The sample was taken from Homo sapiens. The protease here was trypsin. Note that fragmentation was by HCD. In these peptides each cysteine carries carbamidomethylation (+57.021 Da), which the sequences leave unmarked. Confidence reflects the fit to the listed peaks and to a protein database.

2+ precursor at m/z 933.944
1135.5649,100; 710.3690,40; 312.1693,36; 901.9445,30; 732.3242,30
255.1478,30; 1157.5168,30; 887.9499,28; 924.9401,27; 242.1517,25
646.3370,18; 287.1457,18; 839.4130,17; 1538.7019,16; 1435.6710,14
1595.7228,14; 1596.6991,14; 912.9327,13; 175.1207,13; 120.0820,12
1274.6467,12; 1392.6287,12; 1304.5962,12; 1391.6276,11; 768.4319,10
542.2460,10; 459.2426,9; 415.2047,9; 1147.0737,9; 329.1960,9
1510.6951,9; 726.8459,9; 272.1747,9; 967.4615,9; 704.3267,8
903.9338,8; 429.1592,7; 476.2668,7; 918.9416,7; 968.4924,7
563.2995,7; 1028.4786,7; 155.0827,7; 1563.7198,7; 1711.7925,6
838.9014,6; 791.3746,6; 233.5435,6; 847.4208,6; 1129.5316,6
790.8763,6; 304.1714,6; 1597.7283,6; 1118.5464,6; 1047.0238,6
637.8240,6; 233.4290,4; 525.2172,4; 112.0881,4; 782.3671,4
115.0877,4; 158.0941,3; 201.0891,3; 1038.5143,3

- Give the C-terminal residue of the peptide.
  Arginine, R.

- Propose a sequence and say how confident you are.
  (carb)-MLQCRPAQEFSFGPR, probability 90%

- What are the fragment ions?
  175.1207 [y1], 272.1747 [y2], 329.1960 [y3], 476.2668 [y4], 563.2995 [y5], 710.3690 [y6], 839.4130 [y7], 1038.5143 [y9], 1135.5649 [y10], 646.3370 [y11 2+], 1028.4786 [b8], 1304.5962 [b10], 1391.6276 [b11], 1538.7019 [b12], 1595.7228 [b13], 158.0941 [y1-NH3], 255.1478 [y2-NH3], 312.1693 [y3-NH3], 459.2426 [y4-NH3], 1118.5464 [y10-NH3], 1274.6467 [y11-NH3], 637.8240 [y11-NH3 2+], 924.9401 [precursor-H2O 2+], 155.0827 [internal-GP], 242.1517 [internal-LQ], 112.0881 [Imm-R-NH3], 120.0820 [Imm-F], 1392.6287 [b11 iso1]

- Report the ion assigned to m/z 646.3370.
  The m/z 646.3370 peak is y11 2+, meaning the last 11 residues (RPAQEFSFGPR), charge 2+.

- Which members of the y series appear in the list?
  y1, y2, y3, y4, y5, y6, y7, y9, y10 and y11.